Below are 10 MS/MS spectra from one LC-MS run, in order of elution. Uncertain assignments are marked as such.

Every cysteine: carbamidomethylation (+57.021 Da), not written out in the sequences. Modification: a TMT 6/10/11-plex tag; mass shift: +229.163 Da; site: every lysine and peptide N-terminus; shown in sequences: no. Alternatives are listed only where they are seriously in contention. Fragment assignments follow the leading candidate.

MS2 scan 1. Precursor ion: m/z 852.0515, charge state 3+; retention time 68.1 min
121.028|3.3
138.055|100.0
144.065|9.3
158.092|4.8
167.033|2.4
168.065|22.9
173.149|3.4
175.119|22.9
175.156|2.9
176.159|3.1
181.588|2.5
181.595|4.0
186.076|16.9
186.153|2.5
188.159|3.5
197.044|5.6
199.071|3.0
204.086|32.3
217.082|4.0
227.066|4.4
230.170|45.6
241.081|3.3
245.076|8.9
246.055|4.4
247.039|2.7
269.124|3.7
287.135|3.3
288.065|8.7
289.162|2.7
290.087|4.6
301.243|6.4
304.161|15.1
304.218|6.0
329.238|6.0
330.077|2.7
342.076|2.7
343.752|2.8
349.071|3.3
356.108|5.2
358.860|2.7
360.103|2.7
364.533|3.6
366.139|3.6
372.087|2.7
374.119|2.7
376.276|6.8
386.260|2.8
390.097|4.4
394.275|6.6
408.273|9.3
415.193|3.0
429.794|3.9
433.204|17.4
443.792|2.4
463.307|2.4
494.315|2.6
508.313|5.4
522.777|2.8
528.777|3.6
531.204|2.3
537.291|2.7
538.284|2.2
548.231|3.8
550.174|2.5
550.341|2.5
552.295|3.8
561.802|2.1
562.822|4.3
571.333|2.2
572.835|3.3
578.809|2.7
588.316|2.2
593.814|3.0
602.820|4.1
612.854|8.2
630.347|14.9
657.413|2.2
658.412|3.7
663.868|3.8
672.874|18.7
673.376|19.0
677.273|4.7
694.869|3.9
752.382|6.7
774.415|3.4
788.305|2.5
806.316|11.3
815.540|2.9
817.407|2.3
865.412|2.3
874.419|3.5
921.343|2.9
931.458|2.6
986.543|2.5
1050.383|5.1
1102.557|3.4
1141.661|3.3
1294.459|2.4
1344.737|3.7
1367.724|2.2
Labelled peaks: 230.170 (whole tag); 175.119 (y1); 433.204 (y3); 304.161 (y2); 630.347 (b7 2+); 806.316 (y6); 408.273 (b3 2+); 752.382 (b9 2+); 301.243 (a1); 329.238 (b1); 508.313 (b5 2+); 356.108 (EED-H2O internal); 1050.383 (y8); 158.092 (y1-NH3); 677.273 (y5); 694.869 (b8 2+); 548.231 (y4); 874.419 (b11 2+); 572.835 (b6 2+); 287.135 (y2-NH3); 415.193 (y3-H2O); 921.343 (y7); 815.540 (b3); 343.752 (b2 2+); 374.119 (EED internal); 360.103 (DED internal); 788.305 (y6-H2O); 1294.459 (y10); 443.792 (b4 2+); 865.412 (b11-H2O 2+); 531.204 (y4-NH3)
Match: VKEAEEDEDEDEEDEER picked at isotope +1 - 99%
Mods: only the fixed ones
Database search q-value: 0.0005
Neutral mass: 2553.133 Da (M+1 peak)

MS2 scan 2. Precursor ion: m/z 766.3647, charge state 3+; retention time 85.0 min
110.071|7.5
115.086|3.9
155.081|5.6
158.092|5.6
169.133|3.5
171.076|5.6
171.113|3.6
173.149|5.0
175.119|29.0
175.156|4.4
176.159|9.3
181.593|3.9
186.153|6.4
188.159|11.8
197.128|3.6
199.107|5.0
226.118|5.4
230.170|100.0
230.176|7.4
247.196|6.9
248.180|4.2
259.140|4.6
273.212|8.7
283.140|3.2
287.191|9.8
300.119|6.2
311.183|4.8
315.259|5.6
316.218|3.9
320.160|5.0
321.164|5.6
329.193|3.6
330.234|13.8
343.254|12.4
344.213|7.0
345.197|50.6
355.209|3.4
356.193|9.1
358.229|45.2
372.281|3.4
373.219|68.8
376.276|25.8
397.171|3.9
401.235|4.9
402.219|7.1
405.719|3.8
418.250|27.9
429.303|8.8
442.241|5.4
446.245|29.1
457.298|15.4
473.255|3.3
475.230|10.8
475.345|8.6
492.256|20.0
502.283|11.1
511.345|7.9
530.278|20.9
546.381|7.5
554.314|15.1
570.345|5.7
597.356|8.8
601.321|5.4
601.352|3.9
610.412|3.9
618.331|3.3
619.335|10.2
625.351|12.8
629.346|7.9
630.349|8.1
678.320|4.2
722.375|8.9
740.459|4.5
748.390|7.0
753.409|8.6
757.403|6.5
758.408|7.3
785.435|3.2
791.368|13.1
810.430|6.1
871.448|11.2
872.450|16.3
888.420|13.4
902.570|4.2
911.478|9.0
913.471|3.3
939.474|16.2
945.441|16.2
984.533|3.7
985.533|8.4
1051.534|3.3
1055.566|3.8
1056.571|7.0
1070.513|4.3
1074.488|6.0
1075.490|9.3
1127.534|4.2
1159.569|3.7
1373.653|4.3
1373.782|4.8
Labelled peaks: 230.170 (whole tag); 175.119 (y1); 492.256 (y4); 939.474 (b8); 945.441 (y9); 554.314 (b4); 888.420 (y8); 791.368 (y7); 625.351 (b5); 475.230 (y4-NH3); 287.191 (b1); 911.478 (a8); 597.356 (a5); 753.409 (b6); 810.430 (b7); 158.092 (y1-NH3); 1070.513 (b9); 1127.534 (b10); 678.320 (y6); 181.593 (y3-NH3 2+)
Match: GPP(ox)GAQGEMGPQGPP(ox)GEP(ox)GFR - 70%
Neutral mass: 2296.072 Da

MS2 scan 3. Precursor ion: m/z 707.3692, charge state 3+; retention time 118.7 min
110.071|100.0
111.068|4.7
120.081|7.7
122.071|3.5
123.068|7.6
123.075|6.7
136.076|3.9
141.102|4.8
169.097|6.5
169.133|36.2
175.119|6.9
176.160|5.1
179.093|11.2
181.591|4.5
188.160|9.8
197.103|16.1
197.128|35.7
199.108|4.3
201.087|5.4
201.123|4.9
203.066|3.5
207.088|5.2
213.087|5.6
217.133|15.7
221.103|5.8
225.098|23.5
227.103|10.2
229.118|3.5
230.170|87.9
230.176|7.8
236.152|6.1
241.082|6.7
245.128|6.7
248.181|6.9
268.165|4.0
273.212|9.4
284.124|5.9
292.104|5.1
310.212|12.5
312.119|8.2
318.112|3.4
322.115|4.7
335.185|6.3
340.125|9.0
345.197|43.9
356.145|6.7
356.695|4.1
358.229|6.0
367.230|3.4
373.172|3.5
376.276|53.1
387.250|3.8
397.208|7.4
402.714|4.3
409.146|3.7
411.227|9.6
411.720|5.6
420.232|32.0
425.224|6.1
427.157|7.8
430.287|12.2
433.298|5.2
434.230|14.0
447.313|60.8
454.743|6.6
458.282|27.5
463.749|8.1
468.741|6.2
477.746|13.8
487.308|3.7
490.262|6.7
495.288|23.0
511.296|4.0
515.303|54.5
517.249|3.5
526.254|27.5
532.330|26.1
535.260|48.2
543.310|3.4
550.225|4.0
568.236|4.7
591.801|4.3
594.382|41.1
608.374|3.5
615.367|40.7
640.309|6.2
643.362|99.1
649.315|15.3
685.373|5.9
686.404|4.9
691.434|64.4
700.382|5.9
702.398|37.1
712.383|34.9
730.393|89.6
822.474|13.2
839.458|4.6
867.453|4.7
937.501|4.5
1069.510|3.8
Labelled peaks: 110.071 (Imm-H); 643.362 (b4); 730.393 (b5); 230.170 (whole tag); 691.434 (y4); 447.313 (y2); 515.303 (b3); 376.276 (y1); 535.260 (b8 2+); 345.197 (b1); 594.382 (y3); 615.367 (a4); 702.398 (a5); 712.383 (b5-H2O); 458.282 (b2); 526.254 (b8-H2O 2+); 225.098 (SH internal); 197.103 (SH-CO internal); 217.133 (PF-CO internal); 649.315 (b10 2+); 434.230 (b6 2+); 477.746 (b7 2+); 822.474 (y5); 430.287 (a2); 340.125 (HSD internal); 427.157 (SHSD internal); 120.081 (Imm-F); 245.128 (PF internal); 640.309 (b10-H2O 2+); 468.741 (b7-H2O 2+); 425.224 (b6-H2O 2+); 207.088 (SH-H2O internal); 201.123 (DL-CO internal); 867.453 (b6); 322.115 (HSD-H2O internal); 839.458 (a6); 937.501 (y6); 591.801 (b9 2+); 1069.510 (b8); 487.308 (a3); 203.066 (SD internal); 229.118 (DL internal)
Match: DLGQSHSDLDMPFAK picked at isotope +1 - 99%
Mods: only the fixed ones
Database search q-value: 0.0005
Neutral mass: 2119.086 Da (M+1 peak)

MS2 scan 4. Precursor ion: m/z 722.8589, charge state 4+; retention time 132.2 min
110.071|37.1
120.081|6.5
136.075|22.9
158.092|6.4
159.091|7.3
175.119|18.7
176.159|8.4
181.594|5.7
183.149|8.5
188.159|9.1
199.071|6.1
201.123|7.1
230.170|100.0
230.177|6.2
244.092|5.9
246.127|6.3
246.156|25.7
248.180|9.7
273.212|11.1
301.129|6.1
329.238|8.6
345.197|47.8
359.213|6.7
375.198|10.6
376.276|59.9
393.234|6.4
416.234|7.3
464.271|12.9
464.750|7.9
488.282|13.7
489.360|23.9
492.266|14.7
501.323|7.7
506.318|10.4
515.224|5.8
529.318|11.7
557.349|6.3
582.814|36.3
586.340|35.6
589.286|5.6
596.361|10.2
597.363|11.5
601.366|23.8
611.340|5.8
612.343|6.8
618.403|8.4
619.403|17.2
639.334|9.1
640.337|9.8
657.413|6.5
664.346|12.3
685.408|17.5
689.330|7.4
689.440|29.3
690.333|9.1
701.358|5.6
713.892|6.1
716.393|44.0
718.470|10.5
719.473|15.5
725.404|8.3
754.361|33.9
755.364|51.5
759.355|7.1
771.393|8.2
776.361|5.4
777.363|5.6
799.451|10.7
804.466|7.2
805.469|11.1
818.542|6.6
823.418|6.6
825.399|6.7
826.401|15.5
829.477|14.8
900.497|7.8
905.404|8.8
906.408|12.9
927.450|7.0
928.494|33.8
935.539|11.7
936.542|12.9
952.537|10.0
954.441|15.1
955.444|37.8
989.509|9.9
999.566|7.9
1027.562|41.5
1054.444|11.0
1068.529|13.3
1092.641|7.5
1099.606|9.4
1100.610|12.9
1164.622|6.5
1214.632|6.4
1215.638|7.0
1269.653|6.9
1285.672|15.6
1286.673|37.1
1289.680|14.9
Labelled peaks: 230.170 (whole tag); 716.393 (y6); 1027.562 (b8); 110.071 (Imm-H); 582.814 (b9 2+); 586.340 (b4); 928.494 (b7); 246.156 (y2); 601.366 (y5); 136.075 (Imm-Y); 175.119 (y1); 685.408 (b5); 829.477 (y7); 488.282 (y4); 664.346 (b10 2+); 529.318 (b3); 799.451 (b6); 375.198 (y3); 989.509 (y8); 771.393 (b12 2+); 999.566 (a8); 900.497 (a7); 501.323 (a3); 416.234 (b2); 359.213 (b1); 657.413 (a5); 1164.622 (b9); 158.092 (y1-NH3); 515.224 (HYVD internal)
Match: EGLGVNEVHYVDNQDCIDLIEAR picked at isotope +1 - 99%
Mods: only the fixed ones
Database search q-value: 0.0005
Neutral mass: 2887.406 Da (M+1 peak)

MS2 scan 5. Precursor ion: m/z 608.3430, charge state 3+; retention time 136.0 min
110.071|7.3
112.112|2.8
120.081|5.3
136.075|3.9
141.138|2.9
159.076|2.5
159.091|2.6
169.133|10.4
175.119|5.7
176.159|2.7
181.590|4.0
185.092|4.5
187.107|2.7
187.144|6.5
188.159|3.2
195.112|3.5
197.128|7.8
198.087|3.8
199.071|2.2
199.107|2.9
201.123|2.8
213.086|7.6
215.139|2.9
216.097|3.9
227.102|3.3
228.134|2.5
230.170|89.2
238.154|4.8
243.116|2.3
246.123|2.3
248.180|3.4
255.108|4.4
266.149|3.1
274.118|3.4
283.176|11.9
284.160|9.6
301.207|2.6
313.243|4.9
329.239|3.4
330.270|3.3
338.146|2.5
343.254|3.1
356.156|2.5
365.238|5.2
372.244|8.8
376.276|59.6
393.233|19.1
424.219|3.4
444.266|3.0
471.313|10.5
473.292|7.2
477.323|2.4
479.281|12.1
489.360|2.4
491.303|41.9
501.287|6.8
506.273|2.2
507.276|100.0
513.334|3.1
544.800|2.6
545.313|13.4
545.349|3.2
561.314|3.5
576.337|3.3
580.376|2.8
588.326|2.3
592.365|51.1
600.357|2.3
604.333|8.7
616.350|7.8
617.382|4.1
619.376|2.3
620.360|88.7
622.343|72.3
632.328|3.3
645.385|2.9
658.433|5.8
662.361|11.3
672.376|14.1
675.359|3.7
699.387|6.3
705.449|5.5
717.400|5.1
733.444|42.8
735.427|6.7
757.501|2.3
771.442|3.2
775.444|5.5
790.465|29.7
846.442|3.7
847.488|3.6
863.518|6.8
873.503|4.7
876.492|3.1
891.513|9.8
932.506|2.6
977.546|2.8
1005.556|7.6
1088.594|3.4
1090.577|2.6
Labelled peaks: 507.276 (b2); 230.170 (whole tag); 620.360 (b3); 622.343 (y3); 376.276 (y1); 592.365 (a3); 733.444 (b4); 491.303 (y2); 790.465 (b5); 393.233 (b1); 479.281 (a2); 169.133 (T(-h2o)I-CO internal); 891.513 (b6); 604.333 (y3-H2O); 197.128 (T(-h2o)I internal); 1005.556 (b7); 473.292 (y2-H2O); 863.518 (a6); 735.427 (y4); 705.449 (a4); 365.238 (a1); 873.503 (b6-H2O); 216.097 (TN internal); 136.075 (Imm-Y); 198.087 (NT(-h2o) internal); 1088.594 (b8); 1090.577 (y8); 932.506 (y6); 228.134 (NI internal); 159.076 (GT internal); 356.156 (GTNT(-h2o) internal)
Match: YNILGTNT(-h2o)IMDK - 90%
Mods: dehydration on T8
Precursor error: +0.4 ppm
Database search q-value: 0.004
Neutral mass: 1822.007 Da

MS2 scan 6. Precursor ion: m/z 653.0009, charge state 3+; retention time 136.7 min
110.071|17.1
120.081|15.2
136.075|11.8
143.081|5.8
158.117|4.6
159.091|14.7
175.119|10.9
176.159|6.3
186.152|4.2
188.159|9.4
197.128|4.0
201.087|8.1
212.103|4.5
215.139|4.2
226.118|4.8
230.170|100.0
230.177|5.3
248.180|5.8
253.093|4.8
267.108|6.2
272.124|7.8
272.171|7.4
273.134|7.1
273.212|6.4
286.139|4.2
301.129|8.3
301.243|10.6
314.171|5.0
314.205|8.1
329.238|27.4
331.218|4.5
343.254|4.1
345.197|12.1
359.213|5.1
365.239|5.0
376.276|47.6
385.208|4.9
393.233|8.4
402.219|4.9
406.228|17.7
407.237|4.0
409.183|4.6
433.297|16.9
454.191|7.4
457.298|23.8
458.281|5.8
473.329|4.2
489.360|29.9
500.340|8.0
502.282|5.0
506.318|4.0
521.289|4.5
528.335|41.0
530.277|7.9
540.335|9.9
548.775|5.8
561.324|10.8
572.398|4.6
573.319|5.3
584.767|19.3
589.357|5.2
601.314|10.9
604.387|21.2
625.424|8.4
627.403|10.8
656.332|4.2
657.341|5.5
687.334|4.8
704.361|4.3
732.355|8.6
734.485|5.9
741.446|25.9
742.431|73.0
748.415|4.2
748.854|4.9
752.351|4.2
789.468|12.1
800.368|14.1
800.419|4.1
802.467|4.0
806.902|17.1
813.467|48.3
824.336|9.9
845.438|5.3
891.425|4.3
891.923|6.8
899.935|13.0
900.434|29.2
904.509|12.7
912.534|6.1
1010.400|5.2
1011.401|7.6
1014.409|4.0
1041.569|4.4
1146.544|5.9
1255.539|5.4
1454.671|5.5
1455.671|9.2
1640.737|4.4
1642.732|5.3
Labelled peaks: 230.170 (whole tag); 376.276 (y1); 806.902 (y12 2+); 433.297 (y2); 159.091 (Imm-W); 345.197 (b1); 789.468 (y5); 601.314 (b4); 732.355 (b5); 530.277 (b3); 845.438 (b6); 573.319 (a4); 502.282 (a3); 402.219 (b2); 704.361 (a5)
Match: DGQAMLWDLNEGK plus a sodium ion in place of a proton (+21.982 Da), site not determined - 40%
Neutral mass: 1955.981 Da

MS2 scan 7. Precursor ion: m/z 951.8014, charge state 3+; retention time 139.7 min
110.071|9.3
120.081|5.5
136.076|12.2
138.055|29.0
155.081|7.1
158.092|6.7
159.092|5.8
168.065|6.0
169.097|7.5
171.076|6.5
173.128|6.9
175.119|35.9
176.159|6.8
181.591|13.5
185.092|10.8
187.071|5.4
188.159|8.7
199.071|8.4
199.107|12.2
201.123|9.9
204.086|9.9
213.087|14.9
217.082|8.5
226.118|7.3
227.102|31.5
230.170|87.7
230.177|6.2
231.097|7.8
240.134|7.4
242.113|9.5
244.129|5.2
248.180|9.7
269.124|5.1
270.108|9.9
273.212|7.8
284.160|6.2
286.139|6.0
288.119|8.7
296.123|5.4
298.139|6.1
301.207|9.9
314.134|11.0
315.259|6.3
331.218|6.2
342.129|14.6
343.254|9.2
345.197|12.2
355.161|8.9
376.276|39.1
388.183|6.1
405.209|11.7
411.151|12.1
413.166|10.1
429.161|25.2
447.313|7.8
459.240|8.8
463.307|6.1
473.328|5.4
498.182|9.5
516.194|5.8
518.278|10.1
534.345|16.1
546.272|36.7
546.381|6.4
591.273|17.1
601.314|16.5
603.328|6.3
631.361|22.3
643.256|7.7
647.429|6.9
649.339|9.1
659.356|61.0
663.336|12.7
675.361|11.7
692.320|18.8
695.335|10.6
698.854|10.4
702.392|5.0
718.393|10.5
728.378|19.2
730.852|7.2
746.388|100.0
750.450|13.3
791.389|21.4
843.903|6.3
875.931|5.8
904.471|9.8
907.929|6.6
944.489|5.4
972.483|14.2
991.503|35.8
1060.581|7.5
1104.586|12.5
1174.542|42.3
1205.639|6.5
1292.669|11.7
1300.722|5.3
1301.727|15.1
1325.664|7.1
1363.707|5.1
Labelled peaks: 746.388 (b5); 230.170 (whole tag); 659.356 (b4); 1174.542 (b9); 546.272 (b3); 175.119 (y1); 991.503 (y9); 429.161 (PESD internal); 631.361 (a4); 791.389 (y7); 728.378 (b5-H2O); 692.320 (y6); 591.273 (y5); 972.483 (b7); 1104.586 (y10); 345.197 (b1); 405.209 (y3); 1292.669 (y12); 314.134 (SPE internal); 718.393 (a5); 518.278 (a3); 270.108 (DTA-H2O internal); 904.471 (y8); 459.240 (b2); 288.119 (DTA internal); 643.256 (PESDVD internal); 158.092 (y1-NH3); 1205.639 (y11); 603.328 (y11 2+); 388.183 (y3-NH3); 296.123 (SPE-H2O internal); 944.489 (a7); 1363.707 (y13)
Match: DNSISPESDVDTASTISLVTGETER picked at isotope +1 - 99%
Mods: only the fixed ones
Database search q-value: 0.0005
Neutral mass: 2852.382 Da (M+1 peak)

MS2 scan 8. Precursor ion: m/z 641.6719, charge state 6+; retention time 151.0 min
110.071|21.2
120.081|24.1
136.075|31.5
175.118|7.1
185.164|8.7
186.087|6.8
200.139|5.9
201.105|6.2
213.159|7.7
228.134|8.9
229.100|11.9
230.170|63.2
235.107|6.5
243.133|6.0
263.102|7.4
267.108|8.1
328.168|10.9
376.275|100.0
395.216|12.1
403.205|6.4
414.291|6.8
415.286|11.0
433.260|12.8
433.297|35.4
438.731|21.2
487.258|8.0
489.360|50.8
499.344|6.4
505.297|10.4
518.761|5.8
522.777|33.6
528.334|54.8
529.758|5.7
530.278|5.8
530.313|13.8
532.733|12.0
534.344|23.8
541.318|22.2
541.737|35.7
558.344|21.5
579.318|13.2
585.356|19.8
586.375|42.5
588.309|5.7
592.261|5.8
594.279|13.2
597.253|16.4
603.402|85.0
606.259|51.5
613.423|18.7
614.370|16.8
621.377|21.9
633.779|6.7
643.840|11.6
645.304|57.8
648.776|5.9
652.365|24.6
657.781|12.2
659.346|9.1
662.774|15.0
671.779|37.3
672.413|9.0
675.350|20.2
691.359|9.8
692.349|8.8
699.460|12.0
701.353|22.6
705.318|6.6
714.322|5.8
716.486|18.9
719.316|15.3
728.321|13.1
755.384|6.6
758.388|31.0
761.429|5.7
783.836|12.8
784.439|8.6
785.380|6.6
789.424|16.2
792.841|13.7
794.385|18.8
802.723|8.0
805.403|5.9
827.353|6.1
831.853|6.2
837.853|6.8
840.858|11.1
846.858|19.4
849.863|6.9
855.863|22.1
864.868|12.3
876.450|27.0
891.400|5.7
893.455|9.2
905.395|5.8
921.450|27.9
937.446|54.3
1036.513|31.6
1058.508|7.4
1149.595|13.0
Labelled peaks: 376.275 (y1); 230.170 (whole tag); 433.297 (y2); 522.777 (b8 2+); 136.075 (Imm-Y); 876.450 (b6); 652.365 (b4); 120.081 (Imm-F); 534.344 (y3); 701.353 (b11 2+); 621.377 (y4); 438.731 (b6 2+); 110.071 (Imm-H); 794.385 (b13 2+); 789.424 (b5); 530.313 (DGK internal); 579.318 (b9 2+); 395.216 (b5 2+); 643.840 (b10 2+); 415.286 (y2-H2O); 328.168 (PMV internal); 505.297 (b3); 228.134 (VAG internal); 692.349 (b11-H2O 2+); 784.439 (y5); 487.258 (b7 2+); 755.384 (b17 3+); 785.380 (b13-H2O 2+); 761.429 (a5)
Match: FGAFHSPALEDADFDGKPMVLVAGQ(deam)YSTGK picked at isotope +1 - 65% / FGAFHSPALEDADFDGKPMVLVAGQYSTGK picked at isotope +2 - 25%
Either deamidation, or the instrument picked a heavier isotope.
Neutral mass: 3843.988 Da (M+1 peak)

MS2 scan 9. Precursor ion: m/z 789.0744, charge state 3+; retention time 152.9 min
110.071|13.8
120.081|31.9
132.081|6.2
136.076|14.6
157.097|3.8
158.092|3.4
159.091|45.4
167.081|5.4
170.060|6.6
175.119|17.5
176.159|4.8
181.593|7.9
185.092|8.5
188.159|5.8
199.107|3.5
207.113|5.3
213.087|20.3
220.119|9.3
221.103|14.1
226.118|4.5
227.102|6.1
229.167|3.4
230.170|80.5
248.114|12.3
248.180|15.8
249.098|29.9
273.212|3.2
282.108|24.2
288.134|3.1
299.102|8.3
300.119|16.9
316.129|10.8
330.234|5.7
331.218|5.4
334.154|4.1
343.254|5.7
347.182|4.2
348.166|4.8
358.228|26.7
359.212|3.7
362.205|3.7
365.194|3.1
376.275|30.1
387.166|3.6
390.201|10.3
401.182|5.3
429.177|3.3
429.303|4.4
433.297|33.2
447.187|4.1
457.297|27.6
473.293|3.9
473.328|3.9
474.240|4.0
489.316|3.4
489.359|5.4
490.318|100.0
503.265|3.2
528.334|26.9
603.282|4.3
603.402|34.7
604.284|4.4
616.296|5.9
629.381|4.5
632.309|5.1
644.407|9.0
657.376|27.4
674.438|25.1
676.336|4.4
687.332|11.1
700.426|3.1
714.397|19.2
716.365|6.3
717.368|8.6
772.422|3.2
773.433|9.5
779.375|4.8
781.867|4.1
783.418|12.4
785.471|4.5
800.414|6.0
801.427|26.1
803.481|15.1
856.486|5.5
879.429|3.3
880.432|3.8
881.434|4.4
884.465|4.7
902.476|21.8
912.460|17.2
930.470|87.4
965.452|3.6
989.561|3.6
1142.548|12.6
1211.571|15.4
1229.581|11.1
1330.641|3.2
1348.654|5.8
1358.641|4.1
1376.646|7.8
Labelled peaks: 490.318 (y3); 930.470 (b7); 230.170 (whole tag); 159.091 (Imm-W); 603.402 (y4); 433.297 (y2); 120.081 (Imm-F); 376.275 (y1); 457.297 (b2); 657.376 (b4); 528.334 (b3); 358.228 (b1); 801.427 (b6); 674.438 (y5); 282.108 (PDS-H2O internal); 902.476 (a7); 213.087 (PD internal); 714.397 (b5); 912.460 (b7-H2O); 300.119 (PDS internal); 1211.571 (b10-H2O); 803.481 (y6); 1142.548 (b9); 783.418 (b6-H2O); 1229.581 (b10); 316.129 (WE internal); 773.433 (a6); 185.092 (PD-CO internal); 1376.646 (b11); 227.102 (EP internal); 1348.654 (a11); 330.234 (a1); 785.471 (y6-H2O); 629.381 (a4); 429.303 (a2); 447.187 (PDSF internal); 1358.641 (b11-H2O); 334.154 (FW internal); 473.293 (y3-NH3); 989.561 (y7); 387.166 (WEA internal); 199.107 (EP-CO internal); 288.134 (WE-CO internal)
Match: QVAEGSEPDSFWEALGGK - 99%
Mods: only the fixed ones
Precursor error: +0.4 ppm
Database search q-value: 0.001
Neutral mass: 2364.201 Da

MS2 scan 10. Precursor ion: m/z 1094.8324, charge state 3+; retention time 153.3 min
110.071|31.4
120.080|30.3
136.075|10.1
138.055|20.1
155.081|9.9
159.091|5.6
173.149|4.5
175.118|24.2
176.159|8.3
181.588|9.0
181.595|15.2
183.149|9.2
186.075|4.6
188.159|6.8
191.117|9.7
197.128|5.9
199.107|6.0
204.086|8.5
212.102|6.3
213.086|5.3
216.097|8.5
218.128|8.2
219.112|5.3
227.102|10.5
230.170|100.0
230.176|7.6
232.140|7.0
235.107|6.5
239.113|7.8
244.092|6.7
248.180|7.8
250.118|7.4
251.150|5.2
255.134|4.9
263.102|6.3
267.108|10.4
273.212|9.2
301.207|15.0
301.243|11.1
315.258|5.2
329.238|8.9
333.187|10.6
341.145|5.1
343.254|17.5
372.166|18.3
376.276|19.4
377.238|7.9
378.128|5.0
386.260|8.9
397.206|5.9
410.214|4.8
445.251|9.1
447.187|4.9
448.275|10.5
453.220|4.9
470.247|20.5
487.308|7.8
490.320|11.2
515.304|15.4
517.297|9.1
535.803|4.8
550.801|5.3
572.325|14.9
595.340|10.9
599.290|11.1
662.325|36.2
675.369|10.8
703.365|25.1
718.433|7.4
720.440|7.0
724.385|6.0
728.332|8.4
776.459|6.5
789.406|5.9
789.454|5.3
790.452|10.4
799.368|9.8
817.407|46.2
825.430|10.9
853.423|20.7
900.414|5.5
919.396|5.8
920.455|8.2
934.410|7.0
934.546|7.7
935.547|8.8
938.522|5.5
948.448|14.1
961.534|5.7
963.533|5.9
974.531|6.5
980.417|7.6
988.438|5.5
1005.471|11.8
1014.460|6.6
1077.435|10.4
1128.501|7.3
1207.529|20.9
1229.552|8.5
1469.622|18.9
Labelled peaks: 230.170 (whole tag); 817.407 (b6); 110.071 (Imm-H); 120.080 (Imm-F); 703.365 (b5); 175.118 (y1); 1207.529 (b10); 470.247 (y4); 1469.622 (b12); 372.166 (FAH(ox) internal); 515.304 (b3); 572.325 (b4); 948.448 (b7); 1005.471 (b8); 599.290 (y5); 301.243 (a1); 675.369 (a5); 333.187 (y3); 799.368 (y7); 386.260 (b2); 329.238 (b1); 1229.552 (y11); 728.332 (y6); 920.455 (a7); 487.308 (a3); 1128.501 (y10); 232.140 (y2); 244.092 (GEG internal); 1014.460 (y9); 900.414 (y8); 988.438 (b8-NH3); 378.128 (DFD internal); 453.220 (y4-NH3)
Match: VGEGMNMGSDFDVFAH(ox)ITNNTAEEHTGR picked at isotope +1 - 99%
Mods: oxidation on H16
Neutral mass: 3281.475 Da (M+1 peak)

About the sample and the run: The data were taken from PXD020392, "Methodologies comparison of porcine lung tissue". The sample was sourced from Sus scrofa domesticus. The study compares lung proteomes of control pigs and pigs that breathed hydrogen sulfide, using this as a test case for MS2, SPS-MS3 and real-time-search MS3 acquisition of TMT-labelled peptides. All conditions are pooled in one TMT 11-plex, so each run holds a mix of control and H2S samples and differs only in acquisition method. The sample was digested using trypsin. Tandem mass spectra were obtained on Orbitrap Fusion Lumos by means of HCD fragmentation.